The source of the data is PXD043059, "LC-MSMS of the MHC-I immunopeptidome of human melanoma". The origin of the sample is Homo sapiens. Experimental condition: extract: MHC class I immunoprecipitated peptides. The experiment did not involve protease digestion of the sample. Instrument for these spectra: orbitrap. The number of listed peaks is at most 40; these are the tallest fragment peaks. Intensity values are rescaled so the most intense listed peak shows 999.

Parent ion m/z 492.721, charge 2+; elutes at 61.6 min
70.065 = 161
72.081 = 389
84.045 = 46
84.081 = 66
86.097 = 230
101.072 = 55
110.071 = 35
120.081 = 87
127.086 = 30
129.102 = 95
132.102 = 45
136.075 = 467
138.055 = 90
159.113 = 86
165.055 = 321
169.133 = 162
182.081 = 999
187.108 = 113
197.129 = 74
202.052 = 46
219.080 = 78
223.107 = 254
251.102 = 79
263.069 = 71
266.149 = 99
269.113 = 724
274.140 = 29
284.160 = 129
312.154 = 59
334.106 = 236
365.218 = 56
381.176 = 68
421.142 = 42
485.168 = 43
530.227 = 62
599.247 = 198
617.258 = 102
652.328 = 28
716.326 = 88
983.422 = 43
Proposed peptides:
* AM(+15.99)DPVSVSY, probability 99%
Modified residues: oxidation on M2 | Share of listed intensity explained: 73% | Species: Homo sapiens | Neutral mass: 983.427 Da | Order not fixed by the main ion series: A1-M2, P4-V5
Fragment ions: 70.065 is immonium P, 72.081 is immonium V, 136.075 is immonium Y, 159.113 is internal VS-CO, 169.133 is internal PV-CO, 182.081 is y1, 187.108 is internal VS, 197.129 is internal PV, 219.080 is b2, 251.102 is y2-H2O, 263.069 is internal M(+15.99)D, 266.149 is internal PVS-H2O, 269.113 is y2, 274.140 is internal SVS, 284.160 is internal PVS, 312.154 is internal DPV, 334.106 is b3, 530.227 is b5, 599.247 is b6-H2O, 617.258 is b6, 652.328 is b7-CH4SO, 716.326 is b7